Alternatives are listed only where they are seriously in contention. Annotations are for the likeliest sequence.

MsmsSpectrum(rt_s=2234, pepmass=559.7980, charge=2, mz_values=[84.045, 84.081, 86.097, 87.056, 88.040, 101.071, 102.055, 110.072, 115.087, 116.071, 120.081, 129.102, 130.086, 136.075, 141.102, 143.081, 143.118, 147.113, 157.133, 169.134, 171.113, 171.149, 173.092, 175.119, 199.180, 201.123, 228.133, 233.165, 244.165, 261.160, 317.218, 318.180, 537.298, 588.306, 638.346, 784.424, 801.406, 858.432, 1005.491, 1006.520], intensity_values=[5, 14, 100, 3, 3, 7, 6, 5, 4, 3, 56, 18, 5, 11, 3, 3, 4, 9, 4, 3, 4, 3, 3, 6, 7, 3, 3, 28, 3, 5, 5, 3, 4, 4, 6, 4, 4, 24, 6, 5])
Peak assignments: 84.08 is imm K-NH3; 86.10 is imm L/I; 120.08 is imm F; 129.10 is y1-H2O+; 130.09 is y1-NH3+; 136.08 is imm Y; 143.12 is internal GI-CO; 147.11 is y1+; 171.11 is internal GI; 233.17 is a2+; 261.16 is b2+; 317.22 is y3+; 318.18 is b3+; 537.30 is y5+; 638.35 is y6+; 801.41 is y7+; 858.43 is y8+; 1005.49 is y9+
Top candidate: LFGYTGYGIK 0.99
Calculated monoisotopic mass: 1117.5808 Da | Error: +0.6 ppm | Explained intensity: 78% | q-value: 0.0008 | Protein match: Putative CRISPR-associated protein, Csm6 family (HMP0721_1306, E6MH22) | Protein positions: 438-447 | Taxon: Pseudoramibacter alactolyticus | Neutral mass: 1117.581 Da | Order not fixed by the main ion series: G6-Y7, G8-I9

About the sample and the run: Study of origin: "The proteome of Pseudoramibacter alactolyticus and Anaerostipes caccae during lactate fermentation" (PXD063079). Species in the dataset: Anaerostipes caccae and Pseudoramibacter alactolyticus. Experimental condition: material: cells; time: mid-exponential phase. Enzyme used for proteolysis: trypsin. MS/MS on Q Exactive, fragmentation by HCD.